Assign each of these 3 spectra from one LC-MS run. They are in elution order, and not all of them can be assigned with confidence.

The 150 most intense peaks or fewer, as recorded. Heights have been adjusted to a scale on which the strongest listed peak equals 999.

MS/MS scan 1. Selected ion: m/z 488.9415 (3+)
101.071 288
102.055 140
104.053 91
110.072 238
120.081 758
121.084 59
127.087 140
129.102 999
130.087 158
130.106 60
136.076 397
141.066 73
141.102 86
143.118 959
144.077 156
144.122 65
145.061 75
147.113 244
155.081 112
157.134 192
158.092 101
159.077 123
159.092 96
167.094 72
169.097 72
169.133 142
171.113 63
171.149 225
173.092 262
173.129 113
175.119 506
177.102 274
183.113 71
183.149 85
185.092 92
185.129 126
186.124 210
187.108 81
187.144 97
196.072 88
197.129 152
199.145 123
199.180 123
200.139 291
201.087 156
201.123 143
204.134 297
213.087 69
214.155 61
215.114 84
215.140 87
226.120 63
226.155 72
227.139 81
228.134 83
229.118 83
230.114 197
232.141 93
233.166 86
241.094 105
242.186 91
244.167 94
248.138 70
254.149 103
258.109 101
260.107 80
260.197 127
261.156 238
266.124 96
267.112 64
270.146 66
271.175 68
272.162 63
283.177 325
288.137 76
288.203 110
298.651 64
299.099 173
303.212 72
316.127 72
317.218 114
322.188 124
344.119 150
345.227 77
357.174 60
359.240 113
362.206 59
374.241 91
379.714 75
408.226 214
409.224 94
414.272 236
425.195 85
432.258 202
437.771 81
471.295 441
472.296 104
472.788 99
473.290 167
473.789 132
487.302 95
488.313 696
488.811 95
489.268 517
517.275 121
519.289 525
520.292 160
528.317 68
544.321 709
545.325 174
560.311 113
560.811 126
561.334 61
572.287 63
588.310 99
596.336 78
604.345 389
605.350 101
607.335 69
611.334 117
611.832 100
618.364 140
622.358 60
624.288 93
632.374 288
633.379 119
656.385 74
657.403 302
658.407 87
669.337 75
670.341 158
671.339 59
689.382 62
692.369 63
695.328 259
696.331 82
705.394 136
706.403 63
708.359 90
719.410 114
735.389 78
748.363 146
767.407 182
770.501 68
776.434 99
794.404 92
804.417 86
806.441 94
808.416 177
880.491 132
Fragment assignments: 175.119 is y1, 288.203 is y2, 359.240 is y3, 487.302 is y4, 544.321 is y5, 657.403 is y6, 288.137 is b2, 425.195 is b3, 624.288 is b5, 695.328 is b6, 808.416 is b7, 158.092 is y1-NH3, 271.175 is y2-NH3, 129.102 is a1, 101.071 is imm. Q, 104.053 is imm. M, 110.072 is imm. H, 130.106 is a1 isotope, 545.325 is y5 isotope, 658.407 is y6 isotope, 696.331 is b6 isotope
Candidate peptides: {"[+43.0058]-LMHQAALLGQALR": 0.75, "another sequence or form": 0.25}

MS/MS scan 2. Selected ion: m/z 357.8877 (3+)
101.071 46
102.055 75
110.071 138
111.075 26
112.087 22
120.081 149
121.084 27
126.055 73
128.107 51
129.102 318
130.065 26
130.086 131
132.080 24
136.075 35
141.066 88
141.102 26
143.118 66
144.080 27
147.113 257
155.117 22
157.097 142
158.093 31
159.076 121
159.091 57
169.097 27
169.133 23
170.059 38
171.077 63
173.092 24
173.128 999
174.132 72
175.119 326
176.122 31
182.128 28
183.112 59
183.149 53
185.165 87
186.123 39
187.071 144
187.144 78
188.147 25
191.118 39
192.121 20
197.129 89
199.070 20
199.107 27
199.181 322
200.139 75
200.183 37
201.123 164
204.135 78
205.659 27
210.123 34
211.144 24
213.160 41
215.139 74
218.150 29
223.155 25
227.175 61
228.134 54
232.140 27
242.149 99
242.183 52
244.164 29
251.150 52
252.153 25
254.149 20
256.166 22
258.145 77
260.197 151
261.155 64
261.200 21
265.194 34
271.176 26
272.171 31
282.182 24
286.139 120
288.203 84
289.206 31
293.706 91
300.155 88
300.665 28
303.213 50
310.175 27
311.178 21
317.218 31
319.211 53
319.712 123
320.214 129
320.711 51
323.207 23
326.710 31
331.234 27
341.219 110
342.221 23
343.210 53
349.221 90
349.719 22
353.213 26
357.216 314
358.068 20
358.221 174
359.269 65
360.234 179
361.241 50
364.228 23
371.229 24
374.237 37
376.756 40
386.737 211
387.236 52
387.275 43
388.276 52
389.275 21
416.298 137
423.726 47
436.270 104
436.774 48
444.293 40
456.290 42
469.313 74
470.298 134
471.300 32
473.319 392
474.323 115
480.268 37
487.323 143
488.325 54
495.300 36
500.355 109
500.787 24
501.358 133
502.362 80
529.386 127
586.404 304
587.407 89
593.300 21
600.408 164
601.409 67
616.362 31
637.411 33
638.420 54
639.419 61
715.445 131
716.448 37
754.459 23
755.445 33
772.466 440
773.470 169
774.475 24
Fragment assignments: 175.119 is y1, 360.234 is y2, 473.319 is y3, 586.404 is y4, 293.706 is y4(2+), 715.445 is y5, 772.466 is y6, 386.737 is y6(2+), 436.270 is y7(2+), 201.123 is b2, 158.093 is y1-NH3, 343.210 is y2-NH3, 456.290 is y3-NH3, 349.221 is y5-H2O(2+), 754.459 is y6-H2O, 755.445 is y6-NH3, 183.112 is b2-H2O, 282.182 is b3-H2O, 173.128 is a2, 286.139 is int. VGE, 300.155 is int. GEI, 102.055 is imm. E, 112.087 is imm. R-NH3, 174.132 is a2 isotope, 176.122 is y1 isotope, 387.236 is y6(2+) isotope, 436.774 is y7(2+) isotope, 474.323 is y3 isotope, 587.407 is y4 isotope, 716.448 is y5 isotope, 773.470 is y6 isotope, 774.475 is y6 2nd isotope
Candidate peptides: {"SLVGEIIK[+57.0215]R": 0.75, "another sequence or form": 0.25}

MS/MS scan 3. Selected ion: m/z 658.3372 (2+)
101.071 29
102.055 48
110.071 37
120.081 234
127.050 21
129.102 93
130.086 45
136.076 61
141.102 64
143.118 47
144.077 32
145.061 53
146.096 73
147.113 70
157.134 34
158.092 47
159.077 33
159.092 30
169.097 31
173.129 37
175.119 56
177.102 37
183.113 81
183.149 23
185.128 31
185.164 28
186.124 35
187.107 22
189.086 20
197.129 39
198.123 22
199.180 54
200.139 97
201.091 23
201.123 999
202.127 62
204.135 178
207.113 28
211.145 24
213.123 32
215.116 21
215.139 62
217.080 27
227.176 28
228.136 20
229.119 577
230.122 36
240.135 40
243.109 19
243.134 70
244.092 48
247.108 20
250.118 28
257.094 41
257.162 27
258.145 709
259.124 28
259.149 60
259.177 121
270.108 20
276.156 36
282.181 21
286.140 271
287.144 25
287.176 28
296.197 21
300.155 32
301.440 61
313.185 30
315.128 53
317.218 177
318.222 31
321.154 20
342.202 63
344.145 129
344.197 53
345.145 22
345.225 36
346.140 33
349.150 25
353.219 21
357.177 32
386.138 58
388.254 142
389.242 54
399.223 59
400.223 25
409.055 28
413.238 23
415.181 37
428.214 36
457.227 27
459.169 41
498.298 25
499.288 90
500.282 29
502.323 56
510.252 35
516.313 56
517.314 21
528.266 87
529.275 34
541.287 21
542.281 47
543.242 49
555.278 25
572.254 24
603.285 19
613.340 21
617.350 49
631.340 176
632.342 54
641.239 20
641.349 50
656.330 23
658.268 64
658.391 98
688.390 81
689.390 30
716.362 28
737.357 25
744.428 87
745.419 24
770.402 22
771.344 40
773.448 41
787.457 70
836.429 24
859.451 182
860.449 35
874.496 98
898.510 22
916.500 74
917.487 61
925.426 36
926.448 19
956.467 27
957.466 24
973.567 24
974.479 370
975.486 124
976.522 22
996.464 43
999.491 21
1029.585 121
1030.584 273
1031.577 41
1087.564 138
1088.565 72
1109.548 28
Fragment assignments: none made
Candidate peptides: unidentified

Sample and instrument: The sample is from Equus caballus. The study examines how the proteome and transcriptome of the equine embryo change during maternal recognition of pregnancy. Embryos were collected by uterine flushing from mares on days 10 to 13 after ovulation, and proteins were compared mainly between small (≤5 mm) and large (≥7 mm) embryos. Embryo samples concentrated on 10K Amicon filters, short SDS-PAGE, in-gel reduction, alkylation, LysC and trypsin digestion; nano-LC on a 50 cm C18 EasySpray column coupled to a Q Exactive HF-X, data-dependent acquisition, MaxQuant analysis. Sample details: material: embryo (conceptus). The peptides come from proteins digested with trypsin. The data were collected using HCD fragmentation.